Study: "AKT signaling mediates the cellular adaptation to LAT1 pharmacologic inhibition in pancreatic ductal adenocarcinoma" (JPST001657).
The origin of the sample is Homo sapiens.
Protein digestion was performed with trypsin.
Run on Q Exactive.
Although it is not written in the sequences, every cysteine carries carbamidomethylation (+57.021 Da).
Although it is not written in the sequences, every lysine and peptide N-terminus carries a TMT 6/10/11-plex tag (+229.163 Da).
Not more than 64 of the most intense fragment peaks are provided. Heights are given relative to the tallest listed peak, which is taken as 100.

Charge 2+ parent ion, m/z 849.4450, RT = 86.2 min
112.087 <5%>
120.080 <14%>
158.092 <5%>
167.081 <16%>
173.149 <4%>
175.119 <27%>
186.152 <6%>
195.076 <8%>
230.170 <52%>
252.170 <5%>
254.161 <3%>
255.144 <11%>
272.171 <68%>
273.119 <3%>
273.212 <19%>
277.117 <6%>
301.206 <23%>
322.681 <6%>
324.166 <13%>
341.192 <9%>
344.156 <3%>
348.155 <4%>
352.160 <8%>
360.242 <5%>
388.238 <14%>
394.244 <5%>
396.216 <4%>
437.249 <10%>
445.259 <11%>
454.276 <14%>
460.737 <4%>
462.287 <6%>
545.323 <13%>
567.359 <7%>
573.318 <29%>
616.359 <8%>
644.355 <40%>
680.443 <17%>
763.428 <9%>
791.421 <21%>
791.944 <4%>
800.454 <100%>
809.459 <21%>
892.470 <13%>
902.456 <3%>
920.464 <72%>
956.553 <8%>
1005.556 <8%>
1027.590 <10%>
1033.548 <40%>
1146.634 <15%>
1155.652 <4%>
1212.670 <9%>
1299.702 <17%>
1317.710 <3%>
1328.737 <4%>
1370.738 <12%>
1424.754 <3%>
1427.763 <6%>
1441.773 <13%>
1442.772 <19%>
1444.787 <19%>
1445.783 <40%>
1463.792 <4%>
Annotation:
y(1) +R: 175.119
y(2) +P: 272.171
b(1) +A: 301.206
b(2) +S: 388.238
b(3) +G: 445.259
b(4) +Q: 573.318
b(5) +A: 644.355
b(6) +F: 791.421
b(7) +E: 920.464
b(8) +L: 1033.548
b(9) +I: 1146.634
y(1)-NH3: 158.092
y(2)-H2O: 254.161
y(2)-NH3: 255.144
y(3)-H3PO4: 341.192
y(4)-H3PO4: 454.276
y(5)-H3PO4: 567.359
y(6)-H3PO4: 680.443
y(8)-H3PO4: 956.553
y(9)-H3PO4: 1027.590
y(10)-H3PO4: 1155.652
y(11)-H3PO4: 1212.670
y(12)-H3PO4: 1299.702
b(7)-H2O: 902.456
b(11)-H3PO4: 1328.737
a(1): 273.212
a(2): 360.242
a(4): 545.323
a(5): 616.359
a(6): 763.428
a(7): 892.470
a(8): 1005.556
precursor-H3PO4²⁺: 800.454
int SGQ: 273.119
int FE: 277.117
int SGQA: 344.156
int AFE: 348.155
imm(R-NH3): 112.087
imm(F): 120.080
cleaved tag: 230.170
Top candidate: ASGQAFELILS(ph)PR
Match confidence: secure, 99%
Chemical formula: C70[13C]4H122N18[15N]O24P
Mass error: +0.1 ppm
Explained intensity: 76%
Cleavages seen: 11 of 12
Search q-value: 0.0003
Species: Homo sapiens